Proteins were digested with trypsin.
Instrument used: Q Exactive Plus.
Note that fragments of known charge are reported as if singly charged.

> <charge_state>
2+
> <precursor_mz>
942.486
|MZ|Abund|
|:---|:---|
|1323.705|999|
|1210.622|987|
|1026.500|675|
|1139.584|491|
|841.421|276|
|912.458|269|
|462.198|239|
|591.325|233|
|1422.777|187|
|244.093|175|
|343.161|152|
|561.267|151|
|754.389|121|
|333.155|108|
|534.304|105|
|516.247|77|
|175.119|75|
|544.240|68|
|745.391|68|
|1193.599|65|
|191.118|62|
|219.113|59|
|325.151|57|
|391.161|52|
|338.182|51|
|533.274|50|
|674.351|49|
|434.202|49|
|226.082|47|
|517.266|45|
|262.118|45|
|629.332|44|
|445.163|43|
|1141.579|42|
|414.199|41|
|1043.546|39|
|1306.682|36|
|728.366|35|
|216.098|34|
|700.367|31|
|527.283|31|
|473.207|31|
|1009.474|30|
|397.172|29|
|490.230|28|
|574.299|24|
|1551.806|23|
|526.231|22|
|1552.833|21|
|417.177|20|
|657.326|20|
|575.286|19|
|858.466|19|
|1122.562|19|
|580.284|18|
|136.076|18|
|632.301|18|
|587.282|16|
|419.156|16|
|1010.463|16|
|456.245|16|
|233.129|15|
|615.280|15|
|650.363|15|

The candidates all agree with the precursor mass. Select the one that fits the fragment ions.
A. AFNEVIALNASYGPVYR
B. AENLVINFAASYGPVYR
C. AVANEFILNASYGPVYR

Pick A, AFNEVIALNASYGPVYR. The counts of b and y ions that match are 21 for A, 9 for B and 14 for C.

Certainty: 99%
Labelled peaks:
mz,ion
1323.705,y12
1210.622,y11
1026.500,y9
1139.584,y10
841.421,y7
912.458,y8
462.198,b4
591.325,y5
1422.777,y13
244.093,int. NE
343.161,int. NEV
561.267,b5
754.389,y6
333.155,b3
534.304,y4
175.119,y1
544.240,b5-NH3
745.391,b7
1193.599,y11-NH3
191.118,a2
219.113,b2
325.151,int. NEV-H2O
391.161,int. FNE
338.182,y2
533.274,a5
674.351,b6
434.202,a4
226.082,int. NE-H2O
262.118,int. FN
1043.546,b10
1306.682,y12-NH3
728.366,b7-NH3
216.098,int. NE-CO
1009.474,y9-NH3
490.230,int. FNEV
574.299,y5-NH3
1551.806,y14
657.326,b6-NH3
858.466,b8
1122.562,y10-NH3
136.076,immonium Y
456.245,int. NEVI